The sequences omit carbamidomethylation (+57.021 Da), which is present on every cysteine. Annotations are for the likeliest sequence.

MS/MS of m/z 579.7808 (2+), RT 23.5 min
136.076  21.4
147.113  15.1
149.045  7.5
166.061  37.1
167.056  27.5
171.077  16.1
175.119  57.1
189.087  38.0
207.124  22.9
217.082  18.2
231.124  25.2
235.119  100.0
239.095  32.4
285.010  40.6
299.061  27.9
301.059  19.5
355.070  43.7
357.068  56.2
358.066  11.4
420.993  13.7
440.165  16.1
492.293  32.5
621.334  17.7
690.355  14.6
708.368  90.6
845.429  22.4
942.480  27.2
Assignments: 175.119: y1+ | 189.087: a2+ | 217.082: b2+ | 492.293: y4+ | 621.334: y5+ | 690.355: y6-H2O+ | 708.368: y6+ | 845.429: y7+ | 942.480: y8+
Peptide call: SEPHSEGLFR [high]
Modified residues: none; Chemical formula: C50H75N15O17; Matched intensity: 37%; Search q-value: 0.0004; Source protein: Coagulation factor VII (F7, F7ABW7); Observed mass: 1157.547 Da; Stretches of unproven order: S1-E2, G7-F9

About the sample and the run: Sample species: Equus caballus. The study profiles the equine synovial fluid proteome to find protein markers that separate septic from non-septic joint disease, and osteoarthritis from osteochondrosis. Synovial fluid from clinically diagnosed horses and from healthy abattoir joints was compared by label-free quantitative proteomics. The runs here cover the healthy, osteoarthritis and osteochondrosis groups. Sample details: material: synovial fluid; health: osteoarthritis; extract: ProteoMiner low-abundance protein enrichment, on-bead tryptic digest. Proteolytic enzyme: trypsin. Instrument = Q Exactive.